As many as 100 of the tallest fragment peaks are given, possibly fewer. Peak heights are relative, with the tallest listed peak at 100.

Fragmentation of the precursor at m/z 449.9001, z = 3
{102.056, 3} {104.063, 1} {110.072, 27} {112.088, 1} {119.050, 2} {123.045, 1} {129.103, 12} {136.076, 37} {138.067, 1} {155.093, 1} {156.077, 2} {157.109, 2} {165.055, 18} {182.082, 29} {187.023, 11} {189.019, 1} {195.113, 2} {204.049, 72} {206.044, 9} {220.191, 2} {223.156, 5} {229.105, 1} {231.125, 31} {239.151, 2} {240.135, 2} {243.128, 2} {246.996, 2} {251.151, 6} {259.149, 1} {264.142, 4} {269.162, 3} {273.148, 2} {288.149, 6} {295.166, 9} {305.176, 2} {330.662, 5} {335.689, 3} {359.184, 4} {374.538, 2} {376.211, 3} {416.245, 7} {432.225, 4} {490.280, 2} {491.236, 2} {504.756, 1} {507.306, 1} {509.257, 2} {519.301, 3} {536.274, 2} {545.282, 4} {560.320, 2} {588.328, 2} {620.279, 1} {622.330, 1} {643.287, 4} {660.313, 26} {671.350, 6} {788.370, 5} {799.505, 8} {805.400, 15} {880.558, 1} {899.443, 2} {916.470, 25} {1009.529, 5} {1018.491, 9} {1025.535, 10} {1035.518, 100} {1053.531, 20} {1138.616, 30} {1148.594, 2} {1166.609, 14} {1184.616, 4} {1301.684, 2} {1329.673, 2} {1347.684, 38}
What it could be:
1) RMVTGDNINTAR (confidence 85%)
Theoretical neutral mass: 1346.6725 Da
Mass error: +4.4 ppm
Bond coverage: 4 of 11
Observed mass: 1346.678 Da
Interpreted peaks: 1347.684 is precursor; 231.125 is y4^2; 660.313 is b6; 288.149 is b2; 671.350 is y6-NH3; 330.662 is b6^2; 545.282 is b5; 264.142 is b5-H2O^2; 643.287 is b6-NH3; 335.689 is y6-H2O^2; 273.148 is b5^2; 157.109 is y1-H2O; 112.088 is imm(R-NH3)

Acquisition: The biological material was derived from Homo sapiens. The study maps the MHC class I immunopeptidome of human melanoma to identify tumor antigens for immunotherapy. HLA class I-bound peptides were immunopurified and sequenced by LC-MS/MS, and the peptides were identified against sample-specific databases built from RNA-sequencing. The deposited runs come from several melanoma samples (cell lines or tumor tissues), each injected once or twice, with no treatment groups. Sample details: extract: MHC class I immunoprecipitated peptides. Sample preparation did not include digestion with a protease. Which instrument? orbitrap.